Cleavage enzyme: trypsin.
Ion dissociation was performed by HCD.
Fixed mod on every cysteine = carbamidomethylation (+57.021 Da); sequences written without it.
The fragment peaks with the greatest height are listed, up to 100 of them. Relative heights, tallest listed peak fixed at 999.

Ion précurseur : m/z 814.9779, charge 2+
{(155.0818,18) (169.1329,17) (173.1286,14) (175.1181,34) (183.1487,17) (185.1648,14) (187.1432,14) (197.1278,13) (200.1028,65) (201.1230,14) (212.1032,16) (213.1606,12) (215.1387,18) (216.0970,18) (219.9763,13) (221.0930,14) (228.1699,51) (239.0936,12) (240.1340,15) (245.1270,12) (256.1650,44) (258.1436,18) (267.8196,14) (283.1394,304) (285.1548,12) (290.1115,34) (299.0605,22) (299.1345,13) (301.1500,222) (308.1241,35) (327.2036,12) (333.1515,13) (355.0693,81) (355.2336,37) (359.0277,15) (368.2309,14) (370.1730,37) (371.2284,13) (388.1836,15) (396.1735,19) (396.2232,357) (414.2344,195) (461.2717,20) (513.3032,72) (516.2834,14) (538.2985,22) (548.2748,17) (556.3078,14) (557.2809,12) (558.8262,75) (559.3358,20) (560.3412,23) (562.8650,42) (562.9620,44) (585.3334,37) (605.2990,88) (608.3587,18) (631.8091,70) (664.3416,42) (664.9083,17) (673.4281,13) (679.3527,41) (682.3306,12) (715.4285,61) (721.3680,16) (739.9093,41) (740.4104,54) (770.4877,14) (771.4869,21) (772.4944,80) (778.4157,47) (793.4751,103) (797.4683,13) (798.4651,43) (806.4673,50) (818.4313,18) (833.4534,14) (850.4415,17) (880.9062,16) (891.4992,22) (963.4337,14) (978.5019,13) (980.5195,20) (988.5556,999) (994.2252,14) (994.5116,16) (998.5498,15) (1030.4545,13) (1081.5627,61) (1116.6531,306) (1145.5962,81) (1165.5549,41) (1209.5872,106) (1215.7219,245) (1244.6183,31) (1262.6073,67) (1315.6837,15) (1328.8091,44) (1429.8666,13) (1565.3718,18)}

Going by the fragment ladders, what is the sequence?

Since the precursor at m/z 814.9779 has charge 2+, its neutral mass is 1627.941 Da.

We read the y series from the C-terminus, starting from water plus a proton (19.018):
y1 175.1181: +156.1003 = R
y(n) 516.2834: +341.1653 = a stretch that the mass alone does not identify
y(n) 679.3527: +163.0693 = Y
y(n) 778.4157: +99.0630 = V
y(n) 891.4992: +113.0835 = L/I
y(n) 988.5556: +97.0564 = P
y(n) 1116.6531: +128.0975 = K
y(n) 1215.7219: +99.0688 = V
y(n) 1328.8091: +113.0872 = L/I
y(n) 1429.8666: +101.0575 = T
Delta (MH+ - last y): 199.08 = perhaps A + Q (order unknown)

b series, read from the N-terminus, beginning at a proton (1.007):
b2 200.1028: +199.0955 = perhaps A + Q (order unknown)
b3 301.1500: +101.0472 = T
b4 414.2344: +113.0844 = L/I
b5 513.3032: +99.0688 = V

Result: (199.0955 Da)TLVKPLVY(341.1653 Da)R, incomplete where a mass is shown. I and L are not distinguished.

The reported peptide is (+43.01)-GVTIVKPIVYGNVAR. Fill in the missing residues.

(+43.01)-GV weighs 199.096, for the gap of 199.0955.
GNVA weighs 341.170, for the gap of 341.1653.
Whole peptide: calculated 1627.941 Da, measured 1627.941.

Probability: 0.99
What each peak is: y9 = 988.56 | b4-H2O = 396.22 | y10 = 1116.65 | b3-H2O = 283.14 | y11 = 1215.72 | b3 = 301.15 | b4 = 414.23 | y10²⁺ = 558.83 | b5 = 513.30 | b2 = 200.10 | y13²⁺ = 715.43 | int VK = 228.17 | parent-NH3²⁺ = 806.47 | y7 = 778.42 | y12 = 1328.81 | y6 = 679.35 | y1 = 175.12 | y8 = 891.50 | int TI = 215.14 | y11²⁺ = 608.36 | y12²⁺ = 664.91 | int VT = 201.12 | int TI-CO = 187.14 | y5 = 516.28 | int VT-CO = 173.13 | int YG = 221.09 | int IV-CO = 185.16 | y13 = 1429.87 | int TI-H2O = 197.13 | int NVA = 285.15 | int IV = 213.16